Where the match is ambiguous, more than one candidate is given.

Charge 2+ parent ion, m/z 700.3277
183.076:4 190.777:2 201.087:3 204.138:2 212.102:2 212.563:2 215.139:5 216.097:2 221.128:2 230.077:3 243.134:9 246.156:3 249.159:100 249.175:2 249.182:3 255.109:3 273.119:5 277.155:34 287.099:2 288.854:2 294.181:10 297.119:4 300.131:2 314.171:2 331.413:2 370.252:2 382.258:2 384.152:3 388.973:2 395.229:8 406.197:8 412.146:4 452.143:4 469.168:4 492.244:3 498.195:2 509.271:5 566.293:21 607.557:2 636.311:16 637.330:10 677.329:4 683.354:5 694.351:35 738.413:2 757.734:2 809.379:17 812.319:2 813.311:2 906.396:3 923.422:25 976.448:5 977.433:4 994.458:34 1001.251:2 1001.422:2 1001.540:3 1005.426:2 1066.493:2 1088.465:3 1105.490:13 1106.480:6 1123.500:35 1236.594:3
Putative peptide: YLEANDGAGNTFK
Est. probability: 99%
Mods: none | Chemical formula: C61H90N16O22 | Calculated monoisotopic mass: 1398.6416 Da | Mass error: -0.5 ppm | Share of listed intensity explained: 83% | Backbone bonds with an ion: 11 of 12 | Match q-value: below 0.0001 | Stretches of unproven order: F12-K13
Annotated peaks: int. EA-H2O = 183.076 | int. EA = 201.087 | int. LE-CO = 215.139 | int. NT = 216.097 | int. ND = 230.077 | int. LE = 243.134 | a2 = 249.159 | int. GNT-H2O = 255.109 | int. GNT = 273.119 | b2 = 277.155 | int. NDG = 287.099 | y2 = 294.181 | int. GAGN = 300.131 | int. LEA = 314.171 | y3 = 395.229 | b3 = 406.197 | y4-NH3 = 492.244 | y4 = 509.271 | y5 = 566.293 | y6 = 637.330 | y7-NH3 = 677.329 | y7 = 694.351 | y8 = 809.379 | y9-NH3 = 906.396 | y9 = 923.422 | y10-H2O = 976.448 | y10-NH3 = 977.433 | y10 = 994.458 | b10 = 1005.426 | b11-H2O = 1088.465 | y11-H2O = 1105.490 | b11 = 1106.480 | y11 = 1123.500 | y12 = 1236.594

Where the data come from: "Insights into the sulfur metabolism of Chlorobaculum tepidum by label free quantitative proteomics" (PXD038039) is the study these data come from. Species of origin: Chlorobaculum tepidum TLS. The sample: material: whole cell lysate; time: 20 hours post incubation. The protein sample was treated with trypsin for digestion. Method used for fragmentation: HCD.